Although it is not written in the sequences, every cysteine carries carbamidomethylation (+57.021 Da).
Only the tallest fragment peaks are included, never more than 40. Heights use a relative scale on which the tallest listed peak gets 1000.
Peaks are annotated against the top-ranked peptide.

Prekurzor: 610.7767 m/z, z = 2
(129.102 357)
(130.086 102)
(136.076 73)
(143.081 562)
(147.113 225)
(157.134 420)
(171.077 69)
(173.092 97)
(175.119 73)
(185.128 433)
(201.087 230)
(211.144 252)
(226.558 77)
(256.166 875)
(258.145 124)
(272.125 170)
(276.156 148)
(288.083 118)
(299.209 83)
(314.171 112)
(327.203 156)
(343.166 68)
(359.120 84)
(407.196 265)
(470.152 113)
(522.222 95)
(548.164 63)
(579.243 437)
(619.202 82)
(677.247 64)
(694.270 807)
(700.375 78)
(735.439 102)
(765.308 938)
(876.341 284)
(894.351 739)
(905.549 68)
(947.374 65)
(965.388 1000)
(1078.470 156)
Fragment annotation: y1 (147.113), y2 (276.156), y3 (407.196), y4 (522.222), y5 (579.243), y6 (694.270), y7 (765.308), y8 (894.351), y9 (965.388), y10 (1078.470), b2 (143.081), b3 (256.166), b4 (327.203), y1-H2O (129.102), y1-NH3 (130.086), y2-H2O (258.145), y6-NH3 (677.247), y8-H2O (876.341), y9-H2O (947.374), a4 (299.209), int AL-CO (157.134), int AE-CO (173.092), int AL (185.128), int AE (201.087), int AEA (272.125), int N(deam)GD (288.083), int LAE (314.171), int AN(deam)GD (359.120)
Peptide call: AALAEAN(deam)GDMEK - 0.99
Mods: deamidation on N7
Calculated mass: 1219.5391 Da
Mass error: -0.2 ppm
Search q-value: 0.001
Organism: Fervidobacterium pennivorans
Precursor neutral mass: 1219.539 Da

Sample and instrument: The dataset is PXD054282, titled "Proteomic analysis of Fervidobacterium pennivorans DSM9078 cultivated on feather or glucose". Species: Fervidobacterium pennivorans DSM 9078. Experimental condition: strain: DSM 9078; genome: CP003260. The peptides result from digestion with trypsin. For these measurements the instrument was Orbitrap Exploris 480.